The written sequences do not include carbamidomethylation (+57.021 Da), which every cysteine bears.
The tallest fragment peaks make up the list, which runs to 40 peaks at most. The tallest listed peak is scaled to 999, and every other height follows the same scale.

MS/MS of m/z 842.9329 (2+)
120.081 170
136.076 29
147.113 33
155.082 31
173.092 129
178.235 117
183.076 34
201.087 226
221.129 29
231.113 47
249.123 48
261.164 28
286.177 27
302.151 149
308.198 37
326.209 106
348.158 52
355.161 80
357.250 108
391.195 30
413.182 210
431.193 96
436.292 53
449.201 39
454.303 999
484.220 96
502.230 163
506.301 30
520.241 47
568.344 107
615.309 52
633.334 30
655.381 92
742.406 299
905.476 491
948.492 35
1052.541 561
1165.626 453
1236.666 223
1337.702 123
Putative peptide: EAFTALFYSSNPPLK
Posterior probability: 99%
Molecular formula: C80H117N17O23
Monoisotopic mass: 1683.8508 Da
Mass error: +0.3 ppm
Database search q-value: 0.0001
Source protein: Ras GTPase-activating-like protein IQGAP1 (LOC113496366, A0A7E5VSN3)
Protein positions: 832-846
Species: Trichoplusia ni
Measured neutral mass: 1683.851 Da
Residues whose order the peaks leave open: E1-A2, P13-L14
What each peak is: 147.113 (y1), 357.250 (y3), 454.303 (y4), 568.344 (y5), 655.381 (y6), 742.406 (y7), 905.476 (y8), 1052.541 (y9), 1165.626 (y10), 1236.666 (y11), 1337.702 (y12), 201.087 (b2), 348.158 (b3), 449.201 (b4), 520.241 (b5), 633.334 (b6), 436.292 (y4-H2O), 183.076 (b2-H2O), 431.193 (b4-H2O), 502.230 (b5-H2O), 615.309 (b6-H2O), 173.092 (a2), 221.129 (int FT-CO), 231.113 (int FT-H2O), 249.123 (int FT), 286.177 (int TAL), 308.198 (int PPL), 391.195 (int AFTA), 120.081 (imm. F), 136.076 (imm. Y)

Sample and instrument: Species in the dataset: Spodoptera frugiperda and Trichoplusia ni. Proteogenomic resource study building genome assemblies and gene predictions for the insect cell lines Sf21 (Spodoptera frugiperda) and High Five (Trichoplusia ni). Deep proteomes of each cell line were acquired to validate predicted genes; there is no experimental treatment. Sample conditions: strain: High Five; material: cells; extract: tryptic peptides, high pH reversed-phase prefractionated; method: MaxQuant Andromeda peak list, HCD FTMS. Peptides were produced with trypsin as the protease. These are deconvoluted peaks, so an ion of higher charge, the precursor included, can appear at its 1+ m/z.